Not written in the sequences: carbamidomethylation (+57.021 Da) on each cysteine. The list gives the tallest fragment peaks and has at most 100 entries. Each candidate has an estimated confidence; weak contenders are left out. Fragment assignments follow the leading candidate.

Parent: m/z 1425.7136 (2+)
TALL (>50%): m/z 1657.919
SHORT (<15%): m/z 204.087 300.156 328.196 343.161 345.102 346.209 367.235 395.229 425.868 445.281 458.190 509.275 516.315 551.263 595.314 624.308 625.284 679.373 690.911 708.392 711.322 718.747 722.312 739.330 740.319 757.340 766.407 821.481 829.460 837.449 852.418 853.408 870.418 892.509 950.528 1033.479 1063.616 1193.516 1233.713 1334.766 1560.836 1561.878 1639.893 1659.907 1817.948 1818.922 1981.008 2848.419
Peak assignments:
346.209	y(3)+ +QAK
445.281	y(4)+ +V
516.315	y(5)+ +A
679.373	y(6)+ +Y
766.407	y(7)+ +S
837.449	y(8)+ +A
950.528	y(9)+ +L
1063.616	y(10)+ +L
1233.713	y(12)+ +AV
1334.766	y(13)+ +T
1657.919	y(16)+ +PPE
829.460	y(16)++
1817.948	y(17)+ +C
1981.008	y(18)+ +Y
300.156	b(3)+ +EGI
757.340	b(7)+
870.418	b(8)+ +I
1033.479	b(9)+ +Y
1193.516	b(10)+ +C
328.196	y(3)-H2O+
1639.893	y(16)-H2O+
395.229	b(4)-H2O+
509.275	b(5)-H2O+
624.308	b(6)-H2O+
625.284	b(6)-NH3+
739.330	b(7)-H2O+
740.319	b(7)-NH3+
852.418	b(8)-H2O+
343.161	int. LND
345.102	int. NDD
458.190	int. LNDD
Peptide: EGILNDDIYCPPETAVLLASYAVQAK [99%]
Mods: only the fixed ones
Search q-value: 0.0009
From protein: Moesin a (msna, Q66I42)
Location: 108-133
Observed mass: 2849.413 Da
Stretches of unproven order: E1-I3, L4-D7, P11-E13, A15-V16, Q24-K26

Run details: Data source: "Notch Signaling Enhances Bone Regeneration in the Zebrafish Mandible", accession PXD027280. Material from Danio rerio was analysed. Protein digestion was performed with trypsin. Instrument | Q Exactive HF. Multiply charged fragments may be listed at their singly charged m/z, since the data were charge-deconvoluted.